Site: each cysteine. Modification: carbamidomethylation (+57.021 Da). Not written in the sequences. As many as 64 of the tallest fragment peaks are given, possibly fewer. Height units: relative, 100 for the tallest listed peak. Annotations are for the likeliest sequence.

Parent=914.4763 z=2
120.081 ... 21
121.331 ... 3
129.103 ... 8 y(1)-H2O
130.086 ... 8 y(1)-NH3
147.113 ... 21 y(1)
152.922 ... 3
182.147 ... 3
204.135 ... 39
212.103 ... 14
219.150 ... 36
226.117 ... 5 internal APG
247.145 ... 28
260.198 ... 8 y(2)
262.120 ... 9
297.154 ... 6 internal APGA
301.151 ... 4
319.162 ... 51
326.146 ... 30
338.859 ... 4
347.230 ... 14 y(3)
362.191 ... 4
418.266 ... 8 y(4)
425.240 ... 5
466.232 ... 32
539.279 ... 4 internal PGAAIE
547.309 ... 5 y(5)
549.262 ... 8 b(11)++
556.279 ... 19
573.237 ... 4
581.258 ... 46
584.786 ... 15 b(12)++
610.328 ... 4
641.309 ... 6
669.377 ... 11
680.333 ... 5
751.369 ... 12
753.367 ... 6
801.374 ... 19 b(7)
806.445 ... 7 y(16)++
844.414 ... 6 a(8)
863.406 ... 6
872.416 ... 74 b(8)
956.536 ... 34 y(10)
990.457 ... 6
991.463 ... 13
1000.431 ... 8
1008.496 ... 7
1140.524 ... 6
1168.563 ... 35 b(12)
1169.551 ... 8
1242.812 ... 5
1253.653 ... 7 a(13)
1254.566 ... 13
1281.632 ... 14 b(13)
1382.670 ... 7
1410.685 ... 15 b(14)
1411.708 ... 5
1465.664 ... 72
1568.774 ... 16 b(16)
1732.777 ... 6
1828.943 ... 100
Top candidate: TDRDEALAPGAAIEASLK (very high)
Formula: C77H130N22O29 | Mass error: +0.4 ppm | Cleavages seen: 10 of 17 | Neutral mass: 1826.938 Da

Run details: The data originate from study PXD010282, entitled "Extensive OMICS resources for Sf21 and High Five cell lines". Species in the dataset: Spodoptera frugiperda and Trichoplusia ni. Conditions of this sample: strain: High Five; material: cells; extract: tryptic peptides, high pH reversed-phase prefractionated; method: MaxQuant Andromeda peak list, HCD FTMS. Proteolysis was carried out with trypsin. Fragment peaks have been charge-reduced to 1+ wherever their charge could be determined.